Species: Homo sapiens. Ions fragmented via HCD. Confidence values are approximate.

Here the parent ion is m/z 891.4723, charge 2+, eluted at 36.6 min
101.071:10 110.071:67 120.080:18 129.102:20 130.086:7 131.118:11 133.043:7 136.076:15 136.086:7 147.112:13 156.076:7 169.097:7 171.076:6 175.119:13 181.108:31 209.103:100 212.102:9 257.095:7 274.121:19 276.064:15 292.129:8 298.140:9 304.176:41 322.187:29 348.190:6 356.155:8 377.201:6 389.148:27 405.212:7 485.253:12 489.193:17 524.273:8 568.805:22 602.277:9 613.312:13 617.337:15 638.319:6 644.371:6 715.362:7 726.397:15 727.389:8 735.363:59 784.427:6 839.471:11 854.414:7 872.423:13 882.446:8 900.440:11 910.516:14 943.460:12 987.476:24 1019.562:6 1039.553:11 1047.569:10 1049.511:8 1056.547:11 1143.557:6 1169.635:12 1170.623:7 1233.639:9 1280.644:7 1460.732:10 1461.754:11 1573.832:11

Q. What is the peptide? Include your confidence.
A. HALYQLLAHPNFTEK
Conf.: high, 99%
Not ruled out: none found

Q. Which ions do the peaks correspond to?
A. 101.07 (immonium Q), 110.07 (immonium H), 120.08 (immonium F), 129.10 (y1-H2O+), 130.09 (y1-NH3+), 136.08 (immonium Y), 147.11 (y1+), 181.11 (a2+), 209.10 (b2+), 212.10 (int. PN), 292.13 (int. YQ), 304.18 (b3-H2O+), 322.19 (b3+), 348.19 (int. ALY), 377.20 (y3+), 405.21 (int. LYQ), 485.25 (b4+), 524.27 (y4+), 613.31 (b5+), 638.32 (y5+), 726.40 (b6+), 735.36 (y6+), 839.47 (b7+), 854.41 (y7-H2O+), 872.42 (y7+), 910.52 (b8+), 943.46 (y8+), 1047.57 (b9+), 1056.55 (y9+), 1169.64 (y10+), 1280.64 (y11-NH3+), 1460.73 (y12+), 1573.83 (y13+)

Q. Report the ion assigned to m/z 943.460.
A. What appears at m/z 943.460 is y8+, namely the last 8 residues (AHPNFTEK), charge 1+.

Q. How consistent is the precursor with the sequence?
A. The m/z should be 891.4703 in theory, so the error is +2.2 ppm.

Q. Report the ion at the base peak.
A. mz=209.103; ion=b2+; description=the first 2 residues (HA), charge 1+